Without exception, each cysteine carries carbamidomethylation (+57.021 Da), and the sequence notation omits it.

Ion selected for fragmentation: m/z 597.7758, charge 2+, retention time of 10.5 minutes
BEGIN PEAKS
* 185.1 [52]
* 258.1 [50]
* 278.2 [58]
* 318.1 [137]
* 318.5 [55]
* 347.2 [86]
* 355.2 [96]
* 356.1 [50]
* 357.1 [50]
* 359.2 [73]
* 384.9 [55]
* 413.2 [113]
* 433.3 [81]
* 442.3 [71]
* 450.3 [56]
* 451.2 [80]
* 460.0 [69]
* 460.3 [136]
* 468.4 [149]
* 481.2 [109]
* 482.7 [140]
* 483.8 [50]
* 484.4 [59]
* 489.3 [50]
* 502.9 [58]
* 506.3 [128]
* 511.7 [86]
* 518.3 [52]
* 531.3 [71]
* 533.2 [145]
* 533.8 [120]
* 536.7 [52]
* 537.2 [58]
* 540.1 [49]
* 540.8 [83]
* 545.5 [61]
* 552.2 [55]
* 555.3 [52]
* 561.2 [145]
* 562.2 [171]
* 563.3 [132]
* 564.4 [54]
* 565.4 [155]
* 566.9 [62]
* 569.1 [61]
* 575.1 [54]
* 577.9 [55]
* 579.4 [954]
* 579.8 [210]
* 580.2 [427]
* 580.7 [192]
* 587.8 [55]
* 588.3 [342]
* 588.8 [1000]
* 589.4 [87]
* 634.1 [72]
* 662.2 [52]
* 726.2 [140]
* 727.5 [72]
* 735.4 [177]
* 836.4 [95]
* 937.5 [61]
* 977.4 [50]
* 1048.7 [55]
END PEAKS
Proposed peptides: {"GAETTTTDAEAK": "99%"}
Modifications: none; Chemical formula: C47H79N13O23; Calculated mass: 1193.5412 Da; Source protein: Uncharacterized protein (AB1Y20_022342, A0AB34JIJ3); Protein's organism: Prymnesium parvum
Peak annotations: 258.1 b3, 318.1 y6++, 347.2 y3, 359.2 b4, 442.3 b5-H2O, 460.3 b5, 533.2 y5, 533.8 y10++, 561.2 b6, 588.8 prec-H2O++, 662.2 b7, 735.4 y7, 836.4 y8, 937.5 y9, 977.4 b10

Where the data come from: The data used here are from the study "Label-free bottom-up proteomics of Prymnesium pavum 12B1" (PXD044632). Sample: Prymnesium parvum. Digestion: trypsin. Precursors were fragmented using CID; instrument: Orbitrap Fusion. The fragment scans are low resolution (about ±0.5 m/z).